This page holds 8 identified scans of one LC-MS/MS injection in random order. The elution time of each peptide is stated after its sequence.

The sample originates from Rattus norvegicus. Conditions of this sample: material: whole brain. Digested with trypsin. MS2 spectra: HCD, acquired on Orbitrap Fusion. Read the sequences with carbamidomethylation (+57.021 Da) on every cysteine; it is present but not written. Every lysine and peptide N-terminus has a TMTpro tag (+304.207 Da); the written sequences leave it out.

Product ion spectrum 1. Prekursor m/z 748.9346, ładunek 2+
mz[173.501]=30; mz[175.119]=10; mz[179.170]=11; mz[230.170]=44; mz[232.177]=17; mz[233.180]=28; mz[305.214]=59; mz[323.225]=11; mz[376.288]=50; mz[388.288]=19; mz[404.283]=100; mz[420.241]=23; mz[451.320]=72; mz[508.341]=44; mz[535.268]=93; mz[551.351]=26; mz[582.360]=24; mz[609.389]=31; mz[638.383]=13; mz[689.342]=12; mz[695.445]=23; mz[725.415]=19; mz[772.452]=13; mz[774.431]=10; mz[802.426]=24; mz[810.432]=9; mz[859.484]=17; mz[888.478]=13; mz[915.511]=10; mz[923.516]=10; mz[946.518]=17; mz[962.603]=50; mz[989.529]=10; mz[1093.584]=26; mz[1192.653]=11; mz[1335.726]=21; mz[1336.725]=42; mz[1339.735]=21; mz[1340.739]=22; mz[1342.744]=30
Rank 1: DDPGIIMK (99%)
Peak annotations: 305.214 whole tag, 420.241 b1, 451.320 y1, 535.268 b2, 582.360 y2, 689.342 b4, 695.445 y3, 774.431 a5, 802.426 b5, 915.511 b6, 962.603 y6
Retention time: 53.9 min

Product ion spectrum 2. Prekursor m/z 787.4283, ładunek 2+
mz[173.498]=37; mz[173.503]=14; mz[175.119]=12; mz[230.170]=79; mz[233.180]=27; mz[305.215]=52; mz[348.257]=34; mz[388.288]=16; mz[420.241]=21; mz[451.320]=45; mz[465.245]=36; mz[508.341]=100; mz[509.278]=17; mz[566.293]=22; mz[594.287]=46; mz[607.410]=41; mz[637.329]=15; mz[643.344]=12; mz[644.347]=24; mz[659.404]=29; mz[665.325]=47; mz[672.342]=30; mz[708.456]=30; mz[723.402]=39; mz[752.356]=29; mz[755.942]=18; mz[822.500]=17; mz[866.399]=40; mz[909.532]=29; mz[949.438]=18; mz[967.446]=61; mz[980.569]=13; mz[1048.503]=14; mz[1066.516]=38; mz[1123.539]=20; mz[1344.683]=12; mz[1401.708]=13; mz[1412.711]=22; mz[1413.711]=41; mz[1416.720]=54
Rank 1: CEASNTVGK (99%)
Peak annotations: 305.215 whole tag, 451.320 y1, 465.245 b1, 508.341 y2, 566.293 a2, 594.287 b2, 607.410 y3, 637.329 a3, 665.325 b3, 708.456 y4, 752.356 b4, 822.500 y5, 866.399 b5, 909.532 y6, 949.438 b6-H2O, 967.446 b6, 980.569 y7, 1048.503 b7-H2O, 1066.516 b7, 1123.539 b8
Retention time: 21.1 min

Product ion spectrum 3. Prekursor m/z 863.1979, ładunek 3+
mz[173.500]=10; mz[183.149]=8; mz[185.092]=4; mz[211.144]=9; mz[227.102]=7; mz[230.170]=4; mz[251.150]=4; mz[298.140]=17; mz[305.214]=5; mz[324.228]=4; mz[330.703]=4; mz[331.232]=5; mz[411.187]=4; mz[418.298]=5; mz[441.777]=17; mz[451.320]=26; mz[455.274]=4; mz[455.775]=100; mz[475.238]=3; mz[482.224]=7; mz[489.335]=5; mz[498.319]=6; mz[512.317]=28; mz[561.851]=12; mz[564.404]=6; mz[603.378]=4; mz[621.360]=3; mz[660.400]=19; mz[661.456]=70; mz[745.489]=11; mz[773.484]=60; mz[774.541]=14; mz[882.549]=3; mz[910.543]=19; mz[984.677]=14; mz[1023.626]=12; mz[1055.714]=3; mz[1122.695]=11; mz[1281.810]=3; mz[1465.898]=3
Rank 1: LANGLHLVPSPEAPILPLK (99%)
Peak annotations: 183.149 int PI-CO, 185.092 int PS, 211.144 int PI, 227.102 int PE, 251.150 int LH, 298.140 int PEA, 305.214 whole tag, 324.228 int PIL, 331.232 y3²⁺, 411.187 int PSPE, 418.298 b1, 451.320 y1, 455.775 b6²⁺, 482.224 int PSPEA, 489.335 b2, 512.317 b7²⁺, 561.851 b8²⁺, 564.404 y2, 603.378 b3, 621.360 int PEAPIL, 660.400 b4, 661.456 y3, 745.489 a5, 773.484 b5, 774.541 y4, 882.549 a6, 910.543 b6, 984.677 y6, 1023.626 b7, 1055.714 y7, 1122.695 b8, 1281.810 y9, 1465.898 y11
Retention time: 94.3 min

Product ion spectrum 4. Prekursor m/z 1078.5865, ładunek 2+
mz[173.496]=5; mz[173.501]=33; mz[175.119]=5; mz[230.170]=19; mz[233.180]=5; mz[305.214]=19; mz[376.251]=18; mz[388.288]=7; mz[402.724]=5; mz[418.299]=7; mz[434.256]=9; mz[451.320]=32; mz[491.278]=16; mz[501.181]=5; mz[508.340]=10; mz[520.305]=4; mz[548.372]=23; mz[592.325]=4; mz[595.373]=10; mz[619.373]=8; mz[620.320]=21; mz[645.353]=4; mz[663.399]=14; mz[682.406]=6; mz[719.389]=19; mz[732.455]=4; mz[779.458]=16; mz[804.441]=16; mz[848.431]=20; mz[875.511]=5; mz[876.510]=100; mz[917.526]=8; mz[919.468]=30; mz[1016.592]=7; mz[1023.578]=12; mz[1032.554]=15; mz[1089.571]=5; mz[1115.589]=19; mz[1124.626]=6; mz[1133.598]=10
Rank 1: ADEVEALTFPPSSGK (99%)
Peak annotations: 305.214 whole tag, 376.251 b1, 451.320 y1, 491.278 b2, 508.340 y2, 592.325 a3, 595.373 y3, 620.320 b3, 682.406 y4, 719.389 b4, 779.458 y5, 848.431 b5, 876.510 y6, 919.468 b6, 1023.578 y7, 1032.554 b7, 1115.589 b8-H2O, 1124.626 y8, 1133.598 b8
Retention time: 77.5 min

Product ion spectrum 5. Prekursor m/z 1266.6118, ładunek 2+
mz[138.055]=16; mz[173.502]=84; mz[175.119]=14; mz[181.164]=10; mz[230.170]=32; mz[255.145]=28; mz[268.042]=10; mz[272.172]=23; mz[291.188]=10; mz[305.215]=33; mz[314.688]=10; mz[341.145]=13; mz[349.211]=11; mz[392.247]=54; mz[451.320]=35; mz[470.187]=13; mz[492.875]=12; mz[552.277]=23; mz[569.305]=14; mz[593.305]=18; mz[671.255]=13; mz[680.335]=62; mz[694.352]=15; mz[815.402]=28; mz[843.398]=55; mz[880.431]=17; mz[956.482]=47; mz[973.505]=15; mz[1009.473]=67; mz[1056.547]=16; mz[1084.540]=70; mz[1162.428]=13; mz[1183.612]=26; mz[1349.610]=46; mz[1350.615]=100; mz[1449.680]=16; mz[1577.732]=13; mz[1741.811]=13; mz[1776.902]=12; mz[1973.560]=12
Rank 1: SCQYLQVPQDEWTGYTPR (99%)
Peak annotations: 175.119 y1, 255.145 y2-NH3, 272.172 y2, 305.215 whole tag, 341.145 int PQD, 392.247 b1, 470.187 int PQDE, 552.277 b2, 593.305 y5, 680.335 b3, 694.352 y6, 815.402 a4, 843.398 b4, 880.431 y7, 956.482 b5, 1009.473 y8, 1056.547 a6, 1084.540 b6, 1183.612 b7, 1349.610 y11
Retention time: 74.6 min

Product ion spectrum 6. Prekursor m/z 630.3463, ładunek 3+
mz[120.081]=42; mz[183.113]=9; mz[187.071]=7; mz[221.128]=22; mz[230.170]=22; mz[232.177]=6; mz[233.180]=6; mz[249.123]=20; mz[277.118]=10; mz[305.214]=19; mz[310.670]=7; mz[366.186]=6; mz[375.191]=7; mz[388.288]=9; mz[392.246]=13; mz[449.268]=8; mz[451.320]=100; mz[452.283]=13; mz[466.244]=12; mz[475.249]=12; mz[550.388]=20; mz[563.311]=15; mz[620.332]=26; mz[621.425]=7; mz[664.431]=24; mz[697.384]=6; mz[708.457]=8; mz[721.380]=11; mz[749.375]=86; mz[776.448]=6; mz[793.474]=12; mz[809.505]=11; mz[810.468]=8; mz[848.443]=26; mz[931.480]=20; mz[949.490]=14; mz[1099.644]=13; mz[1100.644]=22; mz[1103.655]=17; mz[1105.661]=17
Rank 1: SGNGEVTFENVK (99%)
Peak annotations: 120.081 Imm-F, 187.071 int GE, 221.128 int TF-CO, 249.123 int TF, 277.118 int FE, 305.214 whole tag, 392.246 b1, 449.268 b2, 451.320 y1, 550.388 y2, 563.311 b3, 620.332 b4, 664.431 y3, 721.380 a5, 749.375 b5, 776.448 y4-NH3, 793.474 y4, 848.443 b6, 931.480 b7-H2O, 949.490 b7
Retention time: 47.4 min

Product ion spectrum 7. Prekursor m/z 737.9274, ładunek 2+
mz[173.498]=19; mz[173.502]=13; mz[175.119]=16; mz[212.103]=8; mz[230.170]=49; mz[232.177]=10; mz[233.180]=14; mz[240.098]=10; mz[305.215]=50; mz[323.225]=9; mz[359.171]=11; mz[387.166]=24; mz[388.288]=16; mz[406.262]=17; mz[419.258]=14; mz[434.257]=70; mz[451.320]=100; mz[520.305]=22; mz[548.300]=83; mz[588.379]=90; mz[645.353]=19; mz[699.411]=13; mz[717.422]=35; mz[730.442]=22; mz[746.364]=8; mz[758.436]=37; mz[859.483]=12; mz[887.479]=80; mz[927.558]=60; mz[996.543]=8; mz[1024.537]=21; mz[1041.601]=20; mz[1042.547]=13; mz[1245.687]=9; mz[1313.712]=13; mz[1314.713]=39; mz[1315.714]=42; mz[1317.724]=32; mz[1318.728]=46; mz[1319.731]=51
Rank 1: ENPLEHK (99%)
Peak annotations: 212.103 int NP, 305.215 whole tag, 406.262 a1, 434.257 b1, 451.320 y1, 520.305 a2, 548.300 b2, 588.379 y2, 645.353 b3, 699.411 y3-H2O, 717.422 y3, 730.442 a4, 758.436 b4, 859.483 a5, 887.479 b5, 927.558 y5, 996.543 a6, 1024.537 b6, 1041.601 y6
Retention time: 27.6 min

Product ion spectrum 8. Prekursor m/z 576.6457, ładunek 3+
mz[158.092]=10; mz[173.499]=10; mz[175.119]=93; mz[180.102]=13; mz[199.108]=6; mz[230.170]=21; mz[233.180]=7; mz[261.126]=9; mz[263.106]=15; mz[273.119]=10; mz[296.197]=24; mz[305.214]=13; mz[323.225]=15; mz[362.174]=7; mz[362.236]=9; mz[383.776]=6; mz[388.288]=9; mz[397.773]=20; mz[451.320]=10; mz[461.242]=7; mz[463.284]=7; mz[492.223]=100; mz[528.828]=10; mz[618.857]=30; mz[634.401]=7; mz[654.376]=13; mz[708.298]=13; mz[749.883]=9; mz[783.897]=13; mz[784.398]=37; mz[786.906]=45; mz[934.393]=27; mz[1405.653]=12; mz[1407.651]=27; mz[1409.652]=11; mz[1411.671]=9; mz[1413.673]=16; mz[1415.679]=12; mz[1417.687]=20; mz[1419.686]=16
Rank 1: GKPETDAMDR (99%)
Peak annotations: 158.092 y1-NH3, 175.119 y1, 273.119 y2-NH3, 305.214 whole tag, 362.236 b1, 397.773 b2²⁺, 492.223 y4, 618.857 b6²⁺, 654.376 b7²⁺, 708.298 y6, 934.393 y8
Retention time: 21.6 min